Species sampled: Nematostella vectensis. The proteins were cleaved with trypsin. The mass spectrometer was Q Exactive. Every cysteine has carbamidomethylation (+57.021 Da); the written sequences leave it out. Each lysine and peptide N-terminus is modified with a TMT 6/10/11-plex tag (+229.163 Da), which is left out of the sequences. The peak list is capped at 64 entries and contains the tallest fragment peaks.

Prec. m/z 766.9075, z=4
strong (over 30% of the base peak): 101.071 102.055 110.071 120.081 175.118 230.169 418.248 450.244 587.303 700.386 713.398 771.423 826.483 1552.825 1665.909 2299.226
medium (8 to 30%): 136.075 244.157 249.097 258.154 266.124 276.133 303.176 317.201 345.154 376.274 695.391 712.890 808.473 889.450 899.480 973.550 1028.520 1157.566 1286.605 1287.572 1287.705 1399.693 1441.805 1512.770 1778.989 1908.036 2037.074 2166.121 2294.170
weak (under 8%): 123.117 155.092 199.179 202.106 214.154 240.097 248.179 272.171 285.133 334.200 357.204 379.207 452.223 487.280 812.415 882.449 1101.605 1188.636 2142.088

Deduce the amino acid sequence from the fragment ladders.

The precursor m/z of 766.9075 at charge 4+ translates to a neutral mass of 3063.601 Da.

y ladder, starting at 19.018 for water plus a proton, read from the C-terminus:
y1 175.118: +156.100 = R
y2 303.176: +128.058 = Q
y3 450.244: +147.068 = F
y4 587.303: +137.059 = H
y5 700.386: +113.083 = L/I
y6 771.423: +71.037 = A
y7 899.480: +128.057 = Q
y8 1028.520: +129.040 = E
y9 1157.566: +129.046 = E
y10 1286.605: +129.039 = E
y11 1399.693: +113.088 = L/I
y12 1512.770: +113.077 = L/I
Step from the final y ion to the whole peptide (MH+): 1551.84 = a stretch of undetermined residues

Take a proton (1.007) as the start and read the b series from the N-terminus:
b1 317.201: +316.194 = S with the terminal +229.16
b2 418.248: +101.047 = T
b ion 713.398: +295.150 = a stretch of undetermined residues
b ion 826.483: +113.085 = L/I
b ion 973.550: +147.067 = F
b ion 1101.605: +128.055 = Q
b ion 1188.636: +87.031 = S
b ion 1287.705: +99.069 = V
b ion 1552.825: +265.120 = a gap, perhaps H + Q
b ion 1665.909: +113.084 = L/I
b ion 1778.989: +113.080 = L/I
b ion 1908.036: +129.047 = E
b ion 2037.074: +129.038 = E
b ion 2166.121: +129.047 = E
b ion 2294.170: +128.049 = Q

Result: ST[gap 295.150]LFQSV[gap 265.120]LLEEEQALHFQR, incomplete where a mass is shown. L stands for leucine or isoleucine, which have the same mass.

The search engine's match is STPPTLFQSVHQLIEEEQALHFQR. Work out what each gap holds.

The gap of 295.150 is PPT, calculated 295.153.
The gap of 265.120 is HQ, calculated 265.117.
Calculated mass 3063.598 Da; observed 3063.601 Da.

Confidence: near certain
Peak annotations: 101.071 -> imm Q | 102.055 -> imm E | 110.071 -> imm H | 120.081 -> imm F | 175.118 -> y1 | 230.169 -> cleaved tag | 266.124 -> int. HQ | 276.133 -> int. FQ | 285.133 -> int. HF | 303.176 -> y2 | 317.201 -> b1 | 379.207 -> int. HQL | 418.248 -> b2 | 450.244 -> y3 | 452.223 -> int. QSVH | 587.303 -> y4 | 695.391 -> b5-H2O | 700.386 -> y5 | 712.890 -> b11^2+ | 713.398 -> b5 | 771.423 -> y6 | 808.473 -> b6-H2O | 826.483 -> b6 | 882.449 -> y7-NH3 | 889.450 -> y14^2+ | 899.480 -> y7 | 973.550 -> b7 | 1028.520 -> y8 | 1101.605 -> b8 | 1157.566 -> y9 | 1188.636 -> b9 | 1286.605 -> y10 | 1287.705 -> b10 | 1399.693 -> y11 | 1512.770 -> y12 | 1552.825 -> b12 | 1665.909 -> b13 | 1778.989 -> b14 | 1908.036 -> b15 | 2037.074 -> b16 | 2166.121 -> b17 | 2294.170 -> b18